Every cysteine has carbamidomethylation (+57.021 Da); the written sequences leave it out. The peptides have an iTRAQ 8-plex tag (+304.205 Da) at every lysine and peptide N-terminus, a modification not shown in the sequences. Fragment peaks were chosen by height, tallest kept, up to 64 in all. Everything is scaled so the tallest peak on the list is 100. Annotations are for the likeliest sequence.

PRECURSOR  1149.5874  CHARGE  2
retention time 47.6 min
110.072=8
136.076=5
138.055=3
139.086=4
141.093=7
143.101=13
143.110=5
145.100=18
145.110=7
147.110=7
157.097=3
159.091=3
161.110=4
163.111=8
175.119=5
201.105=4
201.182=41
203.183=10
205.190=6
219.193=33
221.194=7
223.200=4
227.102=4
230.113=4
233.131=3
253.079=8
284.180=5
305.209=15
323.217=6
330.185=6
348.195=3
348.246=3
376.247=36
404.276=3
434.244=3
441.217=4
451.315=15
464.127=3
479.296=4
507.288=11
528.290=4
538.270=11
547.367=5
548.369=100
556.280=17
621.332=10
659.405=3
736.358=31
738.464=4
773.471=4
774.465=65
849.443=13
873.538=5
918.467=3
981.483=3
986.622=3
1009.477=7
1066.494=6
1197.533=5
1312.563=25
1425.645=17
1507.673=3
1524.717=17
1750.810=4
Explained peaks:
451.315	y1
548.369	y2
774.465	y4
873.538	y5
986.622	y6
376.247	b1
507.288	b2
621.332	b3
736.358	b4
849.443	b5
1009.477	b6
1066.494	b7
1197.533	b8
1312.563	b9
1425.645	b10
1524.717	b11
1750.810	b13
659.405	y3-18
1507.673	b11-17
479.296	a2
981.483	a6
227.102	int PE
464.127	int CGMD
Peptide: AMNDLCGMDLVPEPK
Posterior probability: 99%
Chemical formula: C84[13C]14H164N24[15N]2O30S3; Mass error: -3.3 ppm; Cleavages seen: 13 of 14; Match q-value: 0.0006; Residues the ladder does not order: P12-E13

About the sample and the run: Organism of origin: Penaeus vannamei. Conditions of this sample: material: hepatopancreas; treatment: white spot syndrome virus infection; time: 12 h post infection. The protease here was trypsin. Recorded on Q Exactive HF.